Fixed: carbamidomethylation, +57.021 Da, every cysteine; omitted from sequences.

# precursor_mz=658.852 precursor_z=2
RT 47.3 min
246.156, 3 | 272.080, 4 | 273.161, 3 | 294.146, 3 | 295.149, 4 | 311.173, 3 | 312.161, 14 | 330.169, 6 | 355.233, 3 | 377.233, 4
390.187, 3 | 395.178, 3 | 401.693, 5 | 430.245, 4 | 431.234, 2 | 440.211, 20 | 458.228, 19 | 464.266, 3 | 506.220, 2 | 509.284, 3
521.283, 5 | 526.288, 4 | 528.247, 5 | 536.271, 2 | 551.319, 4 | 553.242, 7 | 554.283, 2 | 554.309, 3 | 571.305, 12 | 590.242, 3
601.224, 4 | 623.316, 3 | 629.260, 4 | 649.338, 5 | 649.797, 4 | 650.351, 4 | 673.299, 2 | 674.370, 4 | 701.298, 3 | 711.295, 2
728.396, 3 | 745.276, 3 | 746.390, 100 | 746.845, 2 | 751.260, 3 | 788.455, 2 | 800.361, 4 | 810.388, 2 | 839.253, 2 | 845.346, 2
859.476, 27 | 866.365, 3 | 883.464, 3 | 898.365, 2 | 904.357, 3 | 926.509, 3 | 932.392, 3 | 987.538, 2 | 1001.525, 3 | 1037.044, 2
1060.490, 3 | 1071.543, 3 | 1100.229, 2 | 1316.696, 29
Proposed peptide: ESLQLPQGFAAR
Estimated probability: 0.99
Monoisotopic mass: 1315.6884 Da | Intensity explained: 64% | Observed mass: 1315.689 Da | Order taken from the database: E1-L3, F9-A10, A11-R12
Annotation:
246.156 y2
312.161 b3-H2O
330.169 b3
355.233 internal-LQL
430.245 y8 2+
440.211 b4-H2O
458.228 b4
464.266 y4
521.283 y5
554.283 b5-NH3
571.305 b5
649.338 y6
650.351 parent-NH3 2+
746.390 y7
859.476 y8
987.538 y9
1071.543 b10
1316.696 parent

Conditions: The sample analysed here came from Arabidopsis thaliana. The sample: material: flower buds; genotype: pPCNA1-PCNA1-TagRFP expressing; treatment: pull-down with RFP-Trap; extract: formaldehyde cross-linked RFP-Trap immunoprecipitate. Cleaved with trypsin. For these measurements the instrument was timsTOF Pro 2.